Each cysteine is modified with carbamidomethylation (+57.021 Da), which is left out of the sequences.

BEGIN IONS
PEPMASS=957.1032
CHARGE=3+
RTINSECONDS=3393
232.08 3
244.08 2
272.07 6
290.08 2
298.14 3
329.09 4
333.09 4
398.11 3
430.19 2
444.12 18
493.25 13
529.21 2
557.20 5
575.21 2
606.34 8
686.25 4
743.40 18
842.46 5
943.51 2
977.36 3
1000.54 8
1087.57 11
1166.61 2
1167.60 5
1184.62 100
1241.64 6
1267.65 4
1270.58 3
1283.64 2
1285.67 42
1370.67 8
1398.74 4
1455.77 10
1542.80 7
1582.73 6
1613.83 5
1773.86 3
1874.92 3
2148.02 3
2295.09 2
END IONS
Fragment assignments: 493.25 -> y4, 606.34 -> y5 +I, 743.40 -> y6 +H, 842.46 -> y7 +V, 943.51 -> y8 +T, 1000.54 -> y9 +G, 1087.57 -> y10 +S, 1184.62 -> y11 +P, 1285.67 -> y12 +T, 1398.74 -> y13 +I, 1455.77 -> y14 +G, 1542.80 -> y15 +S, 1613.83 -> y16 +A, 1773.86 -> y17 +C, 1874.92 -> y18 +T, 2295.09 -> y21 +EQY, 290.08 -> b2 +EC, 575.21 -> b5 +GDL, 1166.61 -> y11-18, 1167.60 -> y11-17, 1267.65 -> y12-18, 2148.02 -> y20-18, 272.07 -> b2-18, 329.09 -> b3-18, 444.12 -> b4-18, 557.20 -> b5-18, 686.25 -> b6-18, 977.36 -> b8-18, 232.08 -> int(CA), 333.09 -> int(CGD)
Shortlist:
1) ECGDLEQYTCASGITPSGTVHIGNFR [very strong]
Mods: only the fixed ones
Elemental formula: C120H185N35O43S2
Error: +2.5 ppm
Matched intensity: 89%
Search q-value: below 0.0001
Protein: Lysine--tRNA ligase (lysS, A0AAE6IV12)
Residues: 21-46
Precursor neutral mass: 2868.288 Da

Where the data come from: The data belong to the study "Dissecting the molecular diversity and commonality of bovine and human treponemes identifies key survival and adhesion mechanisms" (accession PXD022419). Conditions of this sample: organism: Treponema phagedenis; material: cell pellet. The peptides come from proteins digested with trypsin. Mass spectrometer used: Q Exactive.